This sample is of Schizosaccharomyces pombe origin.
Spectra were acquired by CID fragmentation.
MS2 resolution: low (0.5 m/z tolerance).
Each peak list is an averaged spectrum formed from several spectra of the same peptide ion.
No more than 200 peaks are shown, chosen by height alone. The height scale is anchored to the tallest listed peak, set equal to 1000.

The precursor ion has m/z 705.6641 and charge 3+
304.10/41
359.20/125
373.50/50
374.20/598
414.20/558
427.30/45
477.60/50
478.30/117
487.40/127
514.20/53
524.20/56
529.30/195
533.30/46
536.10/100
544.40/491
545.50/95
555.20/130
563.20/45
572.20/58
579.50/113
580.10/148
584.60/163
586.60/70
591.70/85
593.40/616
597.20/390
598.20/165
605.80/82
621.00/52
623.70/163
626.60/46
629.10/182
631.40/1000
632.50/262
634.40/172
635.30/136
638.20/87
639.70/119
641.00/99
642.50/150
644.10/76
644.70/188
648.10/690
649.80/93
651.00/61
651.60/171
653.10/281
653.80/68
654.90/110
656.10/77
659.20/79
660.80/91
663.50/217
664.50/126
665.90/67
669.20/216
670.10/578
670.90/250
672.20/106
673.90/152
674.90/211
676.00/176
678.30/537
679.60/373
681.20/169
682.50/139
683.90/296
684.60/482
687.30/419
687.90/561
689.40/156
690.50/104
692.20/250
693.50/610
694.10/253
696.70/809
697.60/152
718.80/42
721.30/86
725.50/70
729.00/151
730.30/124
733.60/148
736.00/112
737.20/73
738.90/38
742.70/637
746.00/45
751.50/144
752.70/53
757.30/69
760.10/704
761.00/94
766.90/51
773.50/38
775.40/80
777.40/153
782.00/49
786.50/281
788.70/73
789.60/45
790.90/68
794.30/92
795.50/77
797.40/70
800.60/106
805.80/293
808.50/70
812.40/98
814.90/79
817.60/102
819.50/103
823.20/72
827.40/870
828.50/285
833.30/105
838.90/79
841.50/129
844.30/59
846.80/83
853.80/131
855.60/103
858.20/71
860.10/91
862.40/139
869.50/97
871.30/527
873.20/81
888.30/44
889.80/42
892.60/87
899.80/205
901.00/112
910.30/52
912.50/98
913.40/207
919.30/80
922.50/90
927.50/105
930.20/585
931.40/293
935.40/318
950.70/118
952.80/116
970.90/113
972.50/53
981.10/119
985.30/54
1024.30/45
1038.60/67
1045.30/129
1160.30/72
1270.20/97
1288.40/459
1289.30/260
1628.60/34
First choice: FNDGYYGIDDQPVSGLGAAR (0.99)
Modified residues: none | Chemical formula: C93H135N25O32 | Monoisotopic mass: 2113.9705 Da | Intensity explained: 43% | From protein: Homoserine O-acetyltransferase (met6, O60062) | Residues: 212-231 | Organism: Schizosaccharomyces pombe
Peak identities:
mz,ion
374.20,y4
414.20,y9^2
478.30,y10^2
487.40,y5
536.10,y11^2
544.40,y6
545.50,y6+i
593.40,y12^2
597.20,b5
598.20,b5+i
631.40,y7
632.50,y7+i
644.70,b11^2
649.80,y13^2
678.30,y14^2
693.50,b12^2
730.30,y8
742.70,b13^2
760.10,y15^2 or b6
786.50,b14^2
814.90,b15^2
827.40,y9
828.50,y9+i
841.50,y16^2
871.30,b16^2
899.80,b17^2
913.40,b8-NH3
927.50,y18^2
930.20,b8
935.40,b18^2
970.90,b19^2
1045.30,b9
1160.30,b10
1288.40,b11
1289.30,b11+i
1628.60,b15